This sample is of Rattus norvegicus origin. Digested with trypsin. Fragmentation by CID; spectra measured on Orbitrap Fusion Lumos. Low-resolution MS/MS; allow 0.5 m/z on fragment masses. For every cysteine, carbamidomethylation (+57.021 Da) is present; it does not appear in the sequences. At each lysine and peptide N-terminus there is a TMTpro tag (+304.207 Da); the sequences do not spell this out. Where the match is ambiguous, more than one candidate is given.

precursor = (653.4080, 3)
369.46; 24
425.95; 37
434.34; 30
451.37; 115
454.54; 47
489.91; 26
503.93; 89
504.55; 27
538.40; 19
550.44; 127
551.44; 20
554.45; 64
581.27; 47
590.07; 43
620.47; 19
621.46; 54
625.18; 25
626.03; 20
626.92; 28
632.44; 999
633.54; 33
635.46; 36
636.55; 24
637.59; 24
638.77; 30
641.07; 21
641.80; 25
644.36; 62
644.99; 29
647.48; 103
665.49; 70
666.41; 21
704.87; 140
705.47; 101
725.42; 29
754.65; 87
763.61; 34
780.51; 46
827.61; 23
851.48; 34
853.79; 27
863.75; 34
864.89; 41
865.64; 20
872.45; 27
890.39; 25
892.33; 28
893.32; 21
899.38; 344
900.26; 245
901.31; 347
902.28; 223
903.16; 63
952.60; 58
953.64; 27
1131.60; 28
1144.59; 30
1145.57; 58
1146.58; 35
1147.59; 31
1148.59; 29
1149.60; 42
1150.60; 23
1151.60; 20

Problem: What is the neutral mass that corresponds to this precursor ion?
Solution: It is 1957.202 Da, since (m/z − 1.00728) × 3 gives that value.

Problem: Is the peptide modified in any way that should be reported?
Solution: No, none.

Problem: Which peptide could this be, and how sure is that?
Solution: KLGVTADDVK
P(correct): 99%

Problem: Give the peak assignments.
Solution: 704.87: b8(2+), 550.44: y2, 451.37: y1, 503.93: b4(2+), 754.65: b9(2+), 665.49: y3, 554.45: b5(2+), 952.60: y6, 780.51: y4, 590.07: b6(2+), 851.48: y5, 434.34: y1-17, 953.64: y6 13C, 666.41: y3 13C, 551.44: y2 13C

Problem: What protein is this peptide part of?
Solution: Malate dehydrogenase, cytoplasmic (Mdh1, O88989), residues 170 to 179.

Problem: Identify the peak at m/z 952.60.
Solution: m/z 952.60 is due to y6, that is, the last 6 residues (TADDVK), charge 1+.

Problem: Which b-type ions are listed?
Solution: b4, b5, b6, b8 and b9.